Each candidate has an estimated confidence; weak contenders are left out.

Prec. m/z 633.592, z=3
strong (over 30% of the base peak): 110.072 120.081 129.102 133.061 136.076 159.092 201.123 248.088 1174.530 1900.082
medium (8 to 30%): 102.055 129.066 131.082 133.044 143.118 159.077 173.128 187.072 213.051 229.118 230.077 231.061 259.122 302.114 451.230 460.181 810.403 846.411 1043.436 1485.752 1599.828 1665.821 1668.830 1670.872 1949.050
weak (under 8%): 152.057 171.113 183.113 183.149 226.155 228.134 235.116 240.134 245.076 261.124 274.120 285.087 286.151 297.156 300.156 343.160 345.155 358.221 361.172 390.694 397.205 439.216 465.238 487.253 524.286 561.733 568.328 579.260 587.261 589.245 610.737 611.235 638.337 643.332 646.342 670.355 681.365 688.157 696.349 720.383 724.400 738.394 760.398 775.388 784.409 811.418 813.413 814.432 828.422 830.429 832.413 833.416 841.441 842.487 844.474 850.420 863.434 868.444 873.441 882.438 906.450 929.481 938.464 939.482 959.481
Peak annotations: 133.061 (y1 +N) | 248.088 (y2 +D) | 361.172 (y3 +I) | 159.077 (b2 +SA) | 345.155 (b3 +W) | 460.181 (b4 +D) | 230.077 (y2-H2O) | 231.061 (y2-NH3) | 343.160 (y3-H2O) | 589.245 (b5-H2O) | 610.737 (b10-H2O++) | 611.235 (b10-NH3++) | 131.082 (a2) | 300.156 (int(GEI)) | 102.055 (immonium E) | 120.081 (immonium F) | 133.044 (immonium C(cam)) | 159.092 (immonium W)
Putative peptide: SAWDFNDNKC(cam)NGEIDN
ID confidence: fairly confident, 90%
Mods: carbamidomethylation on C10; Matched intensity: 32%; Backbone bonds with an ion: 6 of 15; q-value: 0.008; Neutral mass: 1897.754 Da

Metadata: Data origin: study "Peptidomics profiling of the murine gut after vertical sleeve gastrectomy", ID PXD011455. The material is from Mus musculus. Experimental condition: extract: 80% acetonitrile supernatant, HLB solid phase extraction, reduced and alkylated peptides. The samples were not digested with a protease. The mass spectrometer used for acquisition was Q Exactive.